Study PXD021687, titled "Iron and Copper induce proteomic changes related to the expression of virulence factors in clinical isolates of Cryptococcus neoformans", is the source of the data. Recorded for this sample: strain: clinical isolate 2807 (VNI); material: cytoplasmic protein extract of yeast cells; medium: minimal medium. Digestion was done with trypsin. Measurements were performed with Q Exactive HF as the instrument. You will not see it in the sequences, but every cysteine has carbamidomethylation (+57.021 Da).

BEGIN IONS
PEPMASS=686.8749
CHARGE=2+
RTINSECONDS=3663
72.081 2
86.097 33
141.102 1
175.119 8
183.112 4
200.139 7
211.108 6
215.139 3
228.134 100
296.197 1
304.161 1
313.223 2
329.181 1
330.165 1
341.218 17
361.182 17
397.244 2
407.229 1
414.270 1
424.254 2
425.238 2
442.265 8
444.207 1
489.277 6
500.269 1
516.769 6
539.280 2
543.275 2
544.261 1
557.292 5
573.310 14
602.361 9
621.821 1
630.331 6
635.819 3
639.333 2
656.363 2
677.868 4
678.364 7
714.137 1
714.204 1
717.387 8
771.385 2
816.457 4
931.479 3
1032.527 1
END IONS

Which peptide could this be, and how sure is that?
LNITDVDLKGER [99%]

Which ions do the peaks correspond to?
175.119 -> y1, 304.161 -> y2, 361.182 -> y3, 489.277 -> y4, 602.361 -> y5, 717.387 -> y6, 816.457 -> y7, 931.479 -> y8, 1032.527 -> y9, 516.769 -> y9^2, 573.310 -> y10^2, 630.331 -> y11^2, 228.134 -> b2, 341.218 -> b3, 442.265 -> b4, 557.292 -> b5, 656.363 -> b6, 771.385 -> b7, 621.821 -> y11-NH3^2, 211.108 -> b2-NH3, 424.254 -> b4-H2O, 425.238 -> b4-NH3, 539.280 -> b5-H2O, 639.333 -> b6-NH3, 200.139 -> a2, 313.223 -> a3, 414.270 -> a4, 677.868 -> parent-H2O^2, 678.364 -> parent-NH3^2, 215.139 -> int. IT, 329.181 -> int. NIT, 330.165 -> int. ITD, 444.207 -> int. NITD, 72.081 -> imm(V), 86.097 -> imm(L/I)

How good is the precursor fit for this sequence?
The theoretical value, m/z 686.8752, yields a relative error of -0.4 ppm.

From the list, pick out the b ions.
b2, b3, b4, b5, b6 and b7.